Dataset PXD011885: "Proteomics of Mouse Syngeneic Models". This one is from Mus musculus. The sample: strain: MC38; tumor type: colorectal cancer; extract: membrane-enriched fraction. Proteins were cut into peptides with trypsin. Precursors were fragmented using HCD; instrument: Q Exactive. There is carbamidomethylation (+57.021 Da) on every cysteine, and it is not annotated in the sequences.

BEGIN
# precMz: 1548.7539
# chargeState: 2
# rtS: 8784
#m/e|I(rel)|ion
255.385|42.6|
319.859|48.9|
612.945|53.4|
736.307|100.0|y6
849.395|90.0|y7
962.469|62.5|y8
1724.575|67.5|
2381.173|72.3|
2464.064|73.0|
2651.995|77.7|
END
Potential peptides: {"TLYDAELSQLQQDVTDTNVILSMDNNR": 0.60, "another sequence or form": 0.40}